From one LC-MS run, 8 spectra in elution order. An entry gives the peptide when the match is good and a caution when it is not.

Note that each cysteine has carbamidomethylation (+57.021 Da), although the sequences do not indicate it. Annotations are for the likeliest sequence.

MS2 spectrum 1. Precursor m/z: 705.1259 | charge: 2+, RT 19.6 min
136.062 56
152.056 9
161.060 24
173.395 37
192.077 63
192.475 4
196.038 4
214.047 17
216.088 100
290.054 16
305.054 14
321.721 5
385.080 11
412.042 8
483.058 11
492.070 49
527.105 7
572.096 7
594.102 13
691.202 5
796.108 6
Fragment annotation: no assignments
Leading candidate: unknown

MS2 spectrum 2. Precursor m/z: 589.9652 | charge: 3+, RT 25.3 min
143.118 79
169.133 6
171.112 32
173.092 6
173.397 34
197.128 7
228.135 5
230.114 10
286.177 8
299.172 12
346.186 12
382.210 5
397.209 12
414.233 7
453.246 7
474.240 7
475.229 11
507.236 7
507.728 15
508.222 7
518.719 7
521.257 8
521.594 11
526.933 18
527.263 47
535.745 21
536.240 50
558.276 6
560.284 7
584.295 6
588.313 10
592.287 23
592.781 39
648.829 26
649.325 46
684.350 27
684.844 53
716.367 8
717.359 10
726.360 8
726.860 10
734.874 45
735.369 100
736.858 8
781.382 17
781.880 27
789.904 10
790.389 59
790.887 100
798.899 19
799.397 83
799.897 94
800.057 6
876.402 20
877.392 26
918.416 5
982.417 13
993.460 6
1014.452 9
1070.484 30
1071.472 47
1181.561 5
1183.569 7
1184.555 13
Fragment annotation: no assignments
Leading candidate: no confident match
Some peaks fit a peptide that may have been co-isolated: AVQTALIGHCELQGNR, 3+, precursor 589.64. Ions: b2 171.112, b3 299.172, y3 346.186, y4 474.240, y6 716.367, y7 876.402, y9 1070.484, y10 1183.569

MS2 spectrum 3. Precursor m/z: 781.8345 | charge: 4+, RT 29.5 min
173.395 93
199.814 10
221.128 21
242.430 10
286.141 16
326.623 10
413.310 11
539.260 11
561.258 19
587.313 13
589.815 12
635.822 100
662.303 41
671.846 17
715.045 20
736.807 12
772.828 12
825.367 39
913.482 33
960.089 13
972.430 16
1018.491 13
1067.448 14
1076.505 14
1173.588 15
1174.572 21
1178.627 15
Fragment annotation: no assignments
Leading candidate: no confident match

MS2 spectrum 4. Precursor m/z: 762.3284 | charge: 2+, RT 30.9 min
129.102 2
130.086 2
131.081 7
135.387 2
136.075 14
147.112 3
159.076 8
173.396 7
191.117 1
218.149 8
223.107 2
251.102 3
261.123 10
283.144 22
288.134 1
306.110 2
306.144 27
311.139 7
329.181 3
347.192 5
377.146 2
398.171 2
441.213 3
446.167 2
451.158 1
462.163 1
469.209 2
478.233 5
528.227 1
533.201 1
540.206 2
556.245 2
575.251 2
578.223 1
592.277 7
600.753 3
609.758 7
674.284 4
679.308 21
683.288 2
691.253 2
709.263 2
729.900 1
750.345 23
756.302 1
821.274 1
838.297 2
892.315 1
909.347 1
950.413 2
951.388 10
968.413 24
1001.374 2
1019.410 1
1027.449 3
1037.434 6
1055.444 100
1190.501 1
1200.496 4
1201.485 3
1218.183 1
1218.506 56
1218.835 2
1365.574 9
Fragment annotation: no assignments
Leading candidate: none found

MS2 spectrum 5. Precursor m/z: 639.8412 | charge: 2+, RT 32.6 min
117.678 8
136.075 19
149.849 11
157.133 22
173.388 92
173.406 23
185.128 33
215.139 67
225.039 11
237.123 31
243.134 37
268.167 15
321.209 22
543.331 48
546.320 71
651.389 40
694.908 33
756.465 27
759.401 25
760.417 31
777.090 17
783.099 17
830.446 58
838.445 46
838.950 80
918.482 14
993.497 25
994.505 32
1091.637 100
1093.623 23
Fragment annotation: no assignments
Leading candidate: no reliable match

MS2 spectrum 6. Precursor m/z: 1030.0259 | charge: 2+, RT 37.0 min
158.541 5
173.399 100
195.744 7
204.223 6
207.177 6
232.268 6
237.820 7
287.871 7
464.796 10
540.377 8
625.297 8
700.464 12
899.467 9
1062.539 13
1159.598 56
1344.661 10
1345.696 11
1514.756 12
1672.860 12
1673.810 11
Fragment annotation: no assignments
Leading candidate: none found

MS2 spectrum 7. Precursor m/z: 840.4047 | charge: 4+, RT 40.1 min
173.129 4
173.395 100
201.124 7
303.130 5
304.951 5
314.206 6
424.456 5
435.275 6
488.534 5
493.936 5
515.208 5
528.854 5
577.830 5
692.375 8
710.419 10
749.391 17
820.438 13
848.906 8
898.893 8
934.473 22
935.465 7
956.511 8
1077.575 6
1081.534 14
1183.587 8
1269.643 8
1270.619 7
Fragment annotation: {"435.275": "y3 +FLR", "692.375": "y6 +DAA", "749.391": "y7 +G", "820.438": "y8 +A", "934.473": "y9 +N", "1081.534": "y10 +F", "1269.643": "y12 +ST", "848.906": "y16++", "201.124": "b2 +SL", "314.206": "b3 +I", "956.511": "b11", "173.129": "a2", "303.130": "int SGAS"}
Leading candidate: SLITSGASPAAVTTM(ox)EEPQAMSTFNAGDAAFLR, probability 0.75; alternatively SLITSGASPAAVTTMEEPQAM(ox)STFNAGDAAFLR, probability 0.15

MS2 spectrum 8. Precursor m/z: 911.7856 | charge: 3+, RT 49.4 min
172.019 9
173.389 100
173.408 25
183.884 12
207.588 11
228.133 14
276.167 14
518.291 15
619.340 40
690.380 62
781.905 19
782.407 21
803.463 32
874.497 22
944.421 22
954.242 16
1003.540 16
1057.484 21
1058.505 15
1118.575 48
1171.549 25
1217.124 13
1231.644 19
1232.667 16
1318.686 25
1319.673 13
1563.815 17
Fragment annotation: {"276.167": "y2 +TR", "518.291": "y4 +IE", "619.340": "y5 +T", "690.380": "y6 +A", "803.463": "y7 +I", "874.497": "y8 +A", "1003.540": "y9 +E", "1118.575": "y10 +D", "1231.644": "y11 +I", "1318.686": "y12 +S", "781.905": "y14++ +PF", "228.133": "b2 +VQ", "944.421": "b10", "1057.484": "b11 +I", "1171.549": "b12 +N", "782.407": "y14++ 13C"}
Leading candidate: VQVADAGDMGINPFSIDEAIATIETR, probability 0.99
Theoretical neutral mass: 2732.3327 Da
Intensity explained: 63%
Bond coverage: 14 of 25

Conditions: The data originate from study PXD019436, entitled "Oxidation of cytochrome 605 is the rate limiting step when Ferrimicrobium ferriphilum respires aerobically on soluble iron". The sample was sourced from Ferrimicrobium acidiphilum DSM 19497. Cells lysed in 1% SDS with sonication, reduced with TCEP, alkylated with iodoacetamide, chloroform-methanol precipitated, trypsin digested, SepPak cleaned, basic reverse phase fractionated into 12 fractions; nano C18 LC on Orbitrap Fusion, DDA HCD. Recorded for this sample: run type: fraction series; strain: DSM 19497; material: cells; fraction: basic reverse phase fraction 11. Enzyme used for proteolysis: trypsin. The measurements used Orbitrap Fusion as the mass spectrometer and HCD for fragmentation.